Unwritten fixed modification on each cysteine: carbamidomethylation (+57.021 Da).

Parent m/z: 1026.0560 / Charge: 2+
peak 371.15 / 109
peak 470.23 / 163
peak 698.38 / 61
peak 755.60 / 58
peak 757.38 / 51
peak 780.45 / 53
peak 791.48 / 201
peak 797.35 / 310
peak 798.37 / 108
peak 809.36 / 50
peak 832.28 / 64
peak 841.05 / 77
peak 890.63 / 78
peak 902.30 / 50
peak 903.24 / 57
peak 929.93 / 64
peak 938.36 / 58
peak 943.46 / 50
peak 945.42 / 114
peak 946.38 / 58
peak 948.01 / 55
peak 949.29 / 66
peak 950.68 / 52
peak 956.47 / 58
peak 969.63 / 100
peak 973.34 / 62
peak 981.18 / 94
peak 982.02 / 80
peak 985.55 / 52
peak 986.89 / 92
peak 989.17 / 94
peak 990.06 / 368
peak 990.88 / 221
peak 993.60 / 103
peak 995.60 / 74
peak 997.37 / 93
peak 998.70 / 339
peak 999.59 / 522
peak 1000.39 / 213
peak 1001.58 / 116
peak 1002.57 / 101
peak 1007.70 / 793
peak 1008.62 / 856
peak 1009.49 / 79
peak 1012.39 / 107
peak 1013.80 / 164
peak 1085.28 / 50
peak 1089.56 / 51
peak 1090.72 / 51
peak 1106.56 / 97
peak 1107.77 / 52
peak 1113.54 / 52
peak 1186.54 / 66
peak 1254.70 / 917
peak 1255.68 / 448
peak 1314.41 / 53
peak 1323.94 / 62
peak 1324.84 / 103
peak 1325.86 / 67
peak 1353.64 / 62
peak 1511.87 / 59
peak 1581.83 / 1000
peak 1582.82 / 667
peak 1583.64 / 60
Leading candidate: IEQVPMVPLVLDDAVEGVK, 0.90
PTMs: none
Theoretical neutral mass: 2050.1020 Da
Precursor error: -2.2 ppm
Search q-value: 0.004
Protein: Large ribosomal subunit protein uL4 C-terminal domain-containing protein (CHLRE_09g397697v5, A8J0I0)
Observed mass: 2050.097 Da
Order not shown by the fragments: E2-Q3, P5-M6, P8-L9, D12-K19
Peak labels:
y8: 832.28
y9: 945.42
y12: 1254.70
y13: 1353.64
y15: 1581.83
y15^2+: 791.48
y16^2+: 841.05
y18^2+: 969.63
b3: 371.15
b4: 470.23
b6: 698.38
b7: 797.35
b9: 1007.70
b10: 1106.56
b7-NH3: 780.45
b10-NH3: 1089.56
b7 13C: 798.37
y9 13C: 946.38
y12 13C: 1255.68
y15 13C: 1582.82

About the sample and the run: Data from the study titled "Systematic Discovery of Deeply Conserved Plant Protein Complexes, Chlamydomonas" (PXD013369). Species sampled: Chlamydomonas reinhardtii. Co-fractionation mass spectrometry (CF-MS) of Chlamydomonas reinhardtii native protein extracts, used to find conserved plant protein complexes. Whole-organism extract of strain UTEX 90 was separated by size exclusion and by ion exchange chromatography. An attempted nuclear extract of the cell-wall-less strain UTEX 2337 was separated by size exclusion. Each fraction was analysed by LC-MS/MS. Conditions of this sample: run type: fraction series; strain: UTEX 2337 (cell wall-less); material: whole cells; extract: nuclear extract (CelLytic PN kit); method: size exclusion fractionation (BioSep-SEC-s4000), Orbitrap Fusion; fraction: 14. Cleavage enzyme: trypsin. The fragment scans are low resolution (about ±0.5 m/z).